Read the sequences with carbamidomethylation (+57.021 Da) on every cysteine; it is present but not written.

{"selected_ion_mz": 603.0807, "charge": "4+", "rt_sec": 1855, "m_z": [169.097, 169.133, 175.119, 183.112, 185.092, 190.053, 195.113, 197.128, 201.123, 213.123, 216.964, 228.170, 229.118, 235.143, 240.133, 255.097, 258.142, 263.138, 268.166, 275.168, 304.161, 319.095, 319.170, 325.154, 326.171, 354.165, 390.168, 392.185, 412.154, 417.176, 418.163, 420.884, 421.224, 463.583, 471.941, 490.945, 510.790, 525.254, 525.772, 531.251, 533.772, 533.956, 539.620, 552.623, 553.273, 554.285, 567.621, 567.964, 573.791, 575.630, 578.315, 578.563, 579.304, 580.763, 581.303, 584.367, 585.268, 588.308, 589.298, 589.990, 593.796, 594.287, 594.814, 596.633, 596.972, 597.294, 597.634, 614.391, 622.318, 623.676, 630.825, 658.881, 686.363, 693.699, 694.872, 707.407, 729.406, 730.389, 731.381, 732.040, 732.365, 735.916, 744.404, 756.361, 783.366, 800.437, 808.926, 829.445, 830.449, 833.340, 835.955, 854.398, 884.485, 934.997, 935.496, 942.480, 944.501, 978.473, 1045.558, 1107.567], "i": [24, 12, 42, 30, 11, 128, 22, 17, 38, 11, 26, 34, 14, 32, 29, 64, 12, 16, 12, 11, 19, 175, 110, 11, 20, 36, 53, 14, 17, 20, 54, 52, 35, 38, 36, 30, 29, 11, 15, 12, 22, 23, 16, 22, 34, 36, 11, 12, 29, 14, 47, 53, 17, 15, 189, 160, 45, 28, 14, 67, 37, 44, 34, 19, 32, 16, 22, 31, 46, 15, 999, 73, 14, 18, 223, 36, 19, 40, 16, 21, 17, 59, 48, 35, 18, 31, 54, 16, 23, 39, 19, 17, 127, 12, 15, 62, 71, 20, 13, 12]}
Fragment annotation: y1 175.12 | y9(2+) 510.79 | y12(2+) 658.88 | y13(2+) 707.41 | y13(3+) 471.94 | y14(2+) 735.92 | y14(3+) 490.95 | y15(2+) 800.44 | y15(3+) 533.96 | y16(2+) 835.96 | y17(2+) 884.49 | y17(3+) 589.99 | y18(3+) 623.68 | y23(4+) 578.32 | b2 197.13 | b3 268.17 | b11-18 978.47 | b15-18(2+) 686.36 | a2 169.13 | y23(4+) 13C 578.56
Leading candidate: VPAATTTPAEGPPAKPGSHTLRPR, probable
Monoisotopic mass: 2408.2924 Da; Cleavages seen: 12 of 23; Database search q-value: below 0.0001; Source protein: Serine/threonine-protein kinase MRCK gamma (Cdc42bpg, Q80UW5); Residues: 860-883; Observed mass: 2408.294 Da; Stretches of unproven order: A4-T6, P13-K15, P16-P23

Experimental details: Species of origin: Mus musculus. Conditions of this sample: strain: C57BL/6; material: jejunum enterocytes. Peptides were produced with trypsin as the protease. The data were collected using HCD fragmentation.